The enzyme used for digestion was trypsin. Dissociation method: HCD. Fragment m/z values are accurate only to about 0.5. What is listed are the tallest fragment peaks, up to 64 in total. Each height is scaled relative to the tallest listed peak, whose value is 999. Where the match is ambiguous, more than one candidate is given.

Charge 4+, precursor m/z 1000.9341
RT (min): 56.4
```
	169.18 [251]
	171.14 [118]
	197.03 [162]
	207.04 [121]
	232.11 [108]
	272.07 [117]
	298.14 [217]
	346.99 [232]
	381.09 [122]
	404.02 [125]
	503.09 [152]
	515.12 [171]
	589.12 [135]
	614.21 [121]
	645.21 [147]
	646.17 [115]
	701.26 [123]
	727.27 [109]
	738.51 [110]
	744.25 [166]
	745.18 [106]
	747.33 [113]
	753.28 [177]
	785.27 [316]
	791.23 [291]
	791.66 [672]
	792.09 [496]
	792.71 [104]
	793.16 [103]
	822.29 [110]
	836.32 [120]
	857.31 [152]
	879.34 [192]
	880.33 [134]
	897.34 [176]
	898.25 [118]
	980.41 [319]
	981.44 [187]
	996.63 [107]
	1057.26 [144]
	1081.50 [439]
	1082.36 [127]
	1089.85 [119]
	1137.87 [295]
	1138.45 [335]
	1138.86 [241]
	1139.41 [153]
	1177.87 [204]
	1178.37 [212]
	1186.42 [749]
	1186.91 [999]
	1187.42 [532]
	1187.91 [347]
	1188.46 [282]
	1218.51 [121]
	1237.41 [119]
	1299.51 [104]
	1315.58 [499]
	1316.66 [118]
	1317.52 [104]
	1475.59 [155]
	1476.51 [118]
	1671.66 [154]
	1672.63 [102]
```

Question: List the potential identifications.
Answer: IQC(+57.02)QDVLEC(+57.02)ADPVTPPGEC(+57.02)C(+57.02)PVC(+57.02)PHTTGGGNTNFGR (prob. 0.99)

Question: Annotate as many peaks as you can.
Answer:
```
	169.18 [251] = unassigned
	171.14 [118] = unassigned
	197.03 [162] = unassigned
	207.04 [121] = unassigned
	232.11 [108] = y2
	272.07 [117] = unassigned
	298.14 [217] = unassigned
	346.99 [232] = unassigned
	381.09 [122] = unassigned
	404.02 [125] = unassigned
	503.09 [152] = unassigned
	515.12 [171] = unassigned
	589.12 [135] = unassigned
	614.21 [121] = unassigned
	645.21 [147] = b5
	646.17 [115] = unassigned
	701.26 [123] = unassigned
	727.27 [109] = b6-17
	738.51 [110] = y14^2
	744.25 [166] = b6
	745.18 [106] = unassigned
	747.33 [113] = y7-18
	753.28 [177] = unassigned
	785.27 [316] = unassigned
	791.23 [291] = unassigned
	791.66 [672] = y22^3
	792.09 [496] = unassigned
	792.71 [104] = unassigned
	793.16 [103] = unassigned
	822.29 [110] = y8
	836.32 [120] = y16^2
	857.31 [152] = b7
	879.34 [192] = y9
	880.33 [134] = y9 iso1
	897.34 [176] = unassigned
	898.25 [118] = unassigned
	980.41 [319] = y10
	981.44 [187] = y10 iso1
	996.63 [107] = unassigned
	1057.26 [144] = unassigned
	1081.50 [439] = y11
	1082.36 [127] = y11 iso1
	1089.85 [119] = y20^2
	1137.87 [295] = unassigned
	1138.45 [335] = y21^2
	1138.86 [241] = unassigned
	1139.41 [153] = unassigned
	1177.87 [204] = unassigned
	1178.37 [212] = unassigned
	1186.42 [749] = unassigned
	1186.91 [999] = y22^2
	1187.42 [532] = unassigned
	1187.91 [347] = unassigned
	1188.46 [282] = unassigned
	1218.51 [121] = y12
	1237.41 [119] = y23^2
	1299.51 [104] = unassigned
	1315.58 [499] = y13
	1316.66 [118] = y13 iso1
	1317.52 [104] = unassigned
	1475.59 [155] = y14
	1476.51 [118] = y14 iso1
	1671.66 [154] = y16
	1672.63 [102] = y16 iso1
```